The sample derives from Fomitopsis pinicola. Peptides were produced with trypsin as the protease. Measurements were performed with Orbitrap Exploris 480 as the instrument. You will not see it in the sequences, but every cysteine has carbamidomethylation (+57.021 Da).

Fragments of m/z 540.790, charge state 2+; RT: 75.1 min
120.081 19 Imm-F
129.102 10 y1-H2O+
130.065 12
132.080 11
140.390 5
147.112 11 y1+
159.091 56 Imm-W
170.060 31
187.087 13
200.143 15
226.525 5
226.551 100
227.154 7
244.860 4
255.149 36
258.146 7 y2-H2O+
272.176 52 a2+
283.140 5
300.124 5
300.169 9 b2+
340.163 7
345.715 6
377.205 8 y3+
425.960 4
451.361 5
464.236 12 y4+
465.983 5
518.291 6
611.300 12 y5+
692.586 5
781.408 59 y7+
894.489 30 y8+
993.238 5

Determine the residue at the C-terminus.
K = lysine.

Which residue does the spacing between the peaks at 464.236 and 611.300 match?
A difference of 147.064 is observed; it matches phenylalanine (F), residue mass 147.068.

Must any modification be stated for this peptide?
Negative.

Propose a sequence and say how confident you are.
WLGLFSTEK
Confidence: very strong, 99%
Runners-up: none close

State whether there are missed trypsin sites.
None were missed.

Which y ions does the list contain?
y1, y3, y4, y5, y7 and y8.

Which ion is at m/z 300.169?
That peak, m/z 300.169, is b2+: the first 2 residues (WL), charge 1+.